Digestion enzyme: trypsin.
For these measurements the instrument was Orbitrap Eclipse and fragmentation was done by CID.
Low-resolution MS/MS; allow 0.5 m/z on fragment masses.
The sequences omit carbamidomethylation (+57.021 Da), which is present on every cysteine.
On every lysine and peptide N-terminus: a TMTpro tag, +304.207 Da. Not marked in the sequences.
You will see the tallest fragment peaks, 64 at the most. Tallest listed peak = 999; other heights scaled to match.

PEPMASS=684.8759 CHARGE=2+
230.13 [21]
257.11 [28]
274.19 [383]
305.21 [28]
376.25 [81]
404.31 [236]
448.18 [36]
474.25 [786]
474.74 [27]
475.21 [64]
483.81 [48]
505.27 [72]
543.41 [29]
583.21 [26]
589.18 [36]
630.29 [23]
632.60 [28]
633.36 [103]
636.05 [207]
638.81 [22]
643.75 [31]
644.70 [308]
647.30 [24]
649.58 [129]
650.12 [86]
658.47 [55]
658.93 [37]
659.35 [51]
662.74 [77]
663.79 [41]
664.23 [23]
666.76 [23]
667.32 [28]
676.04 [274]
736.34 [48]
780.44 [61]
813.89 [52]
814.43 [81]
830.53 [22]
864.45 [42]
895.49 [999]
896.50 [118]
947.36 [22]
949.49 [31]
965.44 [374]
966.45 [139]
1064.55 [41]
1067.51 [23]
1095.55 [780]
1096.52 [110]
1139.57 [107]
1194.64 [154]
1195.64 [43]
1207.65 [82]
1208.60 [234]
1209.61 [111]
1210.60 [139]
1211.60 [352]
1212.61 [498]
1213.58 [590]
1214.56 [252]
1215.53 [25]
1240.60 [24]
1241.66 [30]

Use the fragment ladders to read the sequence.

Precursor neutral mass is 1367.737 Da (m/z 684.8759, charge state 2+).

The y series is read from the C-terminus and starts from water plus a proton (19.018):
y2 274.19: +255.17 = a gap, perhaps R + V
y4 474.25: +200.06 = a gap, perhaps A + E, or L/I + S, or T + V
y6 736.34: +262.09 = a gap, perhaps D + F, or D + M(+15.99), or M + M, or V + Y
y7 864.45: +128.11 = Q
y8 965.44: +100.99 = T
End of the y ladder to MH+: 403.30 = V with the terminal +304.21

b series, N-terminal residue first, counted from a proton (1.007):
b1 404.31: +403.30 = V with the terminal +304.21
b2 505.27: +100.96 = T
b3 633.36: +128.09 = Q
b4 780.44: +147.08 = F
b5 895.49: +115.05 = D
b7 1095.55: +200.06 = a gap, perhaps A + E, or L/I + S, or T + V
b8 1194.64: +99.09 = V
From the final b ion to the full peptide (MH+, water subtracted): 156.09 = R

Result: VTQFD[200.06 Da]VR, incomplete where a mass is shown.

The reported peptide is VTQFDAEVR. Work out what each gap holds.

200.06: AE, 200.080 by calculation
Whole peptide: calculated 1367.737 Da, measured 1367.737.

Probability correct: 99%
Peaks accounted for: y2-NH3 at 257.11 | y2 at 274.19 | a1 at 376.25 | b1 at 404.31 | y4 at 474.25 | b2 at 505.27 | b3 at 633.36 | precursor-H2O 2+ at 676.04 | y6 at 736.34 | b4 at 780.44 | y7 at 864.45 | b5 at 895.49 | b5 M+1 at 896.50 | y8-H2O at 947.36 | b6-NH3 at 949.49 | y8 at 965.44 | b7 at 1095.55 | b7 M+1 at 1096.52 | b8 at 1194.64 | b8 M+1 at 1195.64